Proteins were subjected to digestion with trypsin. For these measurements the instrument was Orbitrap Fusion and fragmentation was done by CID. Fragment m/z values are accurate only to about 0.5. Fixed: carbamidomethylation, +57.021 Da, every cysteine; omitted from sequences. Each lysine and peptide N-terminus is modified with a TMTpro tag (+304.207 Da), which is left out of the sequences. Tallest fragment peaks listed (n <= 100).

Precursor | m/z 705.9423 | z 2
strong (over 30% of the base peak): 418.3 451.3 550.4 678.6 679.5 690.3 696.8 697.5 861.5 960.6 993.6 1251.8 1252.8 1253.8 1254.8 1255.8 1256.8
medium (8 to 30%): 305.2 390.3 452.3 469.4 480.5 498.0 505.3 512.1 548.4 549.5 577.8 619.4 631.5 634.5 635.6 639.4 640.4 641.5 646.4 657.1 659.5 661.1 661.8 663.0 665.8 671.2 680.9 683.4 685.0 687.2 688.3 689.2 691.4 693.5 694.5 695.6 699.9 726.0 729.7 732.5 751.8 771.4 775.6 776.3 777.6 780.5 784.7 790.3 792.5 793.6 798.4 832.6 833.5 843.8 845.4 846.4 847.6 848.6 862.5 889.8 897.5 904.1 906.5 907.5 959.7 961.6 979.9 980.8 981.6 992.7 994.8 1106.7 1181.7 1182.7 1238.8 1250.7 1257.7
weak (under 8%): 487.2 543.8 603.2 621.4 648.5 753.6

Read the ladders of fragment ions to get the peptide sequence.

The uncharged mass of the precursor at m/z 705.9423 (2+) is 1409.870 Da.

y series read C-terminus first; origin at water plus a proton (19.018):
y1 451.3: +432.3 = K(+304.21)
y2 550.4: +99.1 = V
y3 679.5: +129.1 = E
y4 792.5: +113.0 = L/I
y5 906.5: +114.0 = N
y6 993.6: +87.1 = S
From the end of the y ladder to the whole peptide (MH+): 417.3 = L/I with the terminal +304.21

Reading from the N-terminal end, the b series starts at a proton (1.007):
b1 418.3: +417.3 = L/I with the terminal +304.21
b2 505.3: +87.0 = S
b3 619.4: +114.1 = N
b4 732.5: +113.1 = L/I
b5 861.5: +129.0 = E
b6 960.6: +99.1 = V
End of the b ladder to MH+ - H2O: 432.3 = K(+304.21)

The assignment is LSNLEVK, and calculation gives its mass as 1409.874 Da. The ladders do not distinguish L from I.

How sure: high
Assignments: a1 (390.3) | b1 (418.3) | y1 (451.3) | y1 iso1 (452.3) | b2-H2O (487.2) | b2 (505.3) | y2 (550.4) | b3 (619.4) | y3 (679.5) | precursor-H2O++ (696.8) | b4 (732.5) | y4 (792.5) | y4 iso1 (793.6) | b5 (861.5) | b5 iso1 (862.5) | y5 (906.5) | b6 (960.6) | b6 iso1 (961.6) | y6 (993.6) | y6 iso1 (994.8)